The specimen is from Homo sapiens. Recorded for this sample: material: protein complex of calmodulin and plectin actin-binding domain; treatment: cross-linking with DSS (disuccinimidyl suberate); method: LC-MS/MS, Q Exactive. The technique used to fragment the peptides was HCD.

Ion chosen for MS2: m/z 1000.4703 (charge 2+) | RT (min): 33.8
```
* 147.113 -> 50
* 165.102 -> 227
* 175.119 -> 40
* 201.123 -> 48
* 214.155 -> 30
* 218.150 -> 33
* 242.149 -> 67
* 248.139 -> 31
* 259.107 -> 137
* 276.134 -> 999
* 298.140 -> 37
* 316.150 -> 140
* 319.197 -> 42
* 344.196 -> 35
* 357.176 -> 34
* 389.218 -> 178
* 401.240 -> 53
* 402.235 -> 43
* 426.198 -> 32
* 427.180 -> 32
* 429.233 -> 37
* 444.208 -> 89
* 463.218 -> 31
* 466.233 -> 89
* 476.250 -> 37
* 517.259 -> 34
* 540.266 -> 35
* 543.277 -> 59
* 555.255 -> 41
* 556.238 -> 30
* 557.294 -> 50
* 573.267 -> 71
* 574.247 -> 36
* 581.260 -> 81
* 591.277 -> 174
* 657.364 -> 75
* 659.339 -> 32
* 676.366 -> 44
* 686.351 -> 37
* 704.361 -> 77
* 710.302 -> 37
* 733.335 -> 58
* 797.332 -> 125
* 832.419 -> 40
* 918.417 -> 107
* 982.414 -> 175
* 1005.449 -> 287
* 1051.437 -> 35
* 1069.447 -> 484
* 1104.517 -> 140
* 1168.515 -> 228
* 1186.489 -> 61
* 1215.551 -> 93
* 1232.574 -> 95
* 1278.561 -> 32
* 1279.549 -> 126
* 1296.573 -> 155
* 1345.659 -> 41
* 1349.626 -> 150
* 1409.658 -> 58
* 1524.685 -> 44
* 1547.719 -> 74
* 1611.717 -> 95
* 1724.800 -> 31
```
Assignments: 147.113 (y1 +K), 218.150 (y2 +A), 319.197 (y3 +T), 466.233 (y4 +M[+15.9949]), 581.260 (y5 +D), 710.302 (y6 +E), 797.332 (y7 +S), 982.414 (y9 +GQ), 1069.447 (y10 +S), 1168.515 (y11 +V), 1296.573 (y12 +Q), 1409.658 (y13 +I), 1524.685 (y14 +D), 1611.717 (y15 +S), 1724.800 (y16 +I), 276.134 (b2 +FQ), 389.218 (b3 +I), 476.250 (b4 +S), 591.277 (b5 +D), 704.361 (b6 +I), 832.419 (b7 +Q), 201.123 (y2-17), 402.235 (y4-64), 517.259 (y5-64), 733.335 (y7-64), 1005.449 (y10-64), 1051.437 (y10-18), 1104.517 (y11-64), 1232.574 (y12-64), 1278.561 (y12-18), 1279.549 (y12-17), 1345.659 (y13-64), 1547.719 (y15-64), 918.417 (y17-17^2), 259.107 (b2-17), 573.267 (b5-18), 574.247 (b5-17), 686.351 (b6-18), 248.139 (a2), 676.366 (a6), 214.155 (internal QI-28), 242.149 (internal QI), 298.140 (internal ISD-18), 316.150 (internal ISD), 357.176 (internal DIQ), 429.233 (internal ISDI), 444.208 (internal QISD)
Suggested sequence: FQISDIQVSGQSEDM[+15.9949]TAK
Chance of being right: 0.99
PTMs: oxidation on M15
Protein: Plectin (PLEC, Q15149)
Taxon: Homo sapiens
Stretches of unproven order: F1-Q2, G10-Q11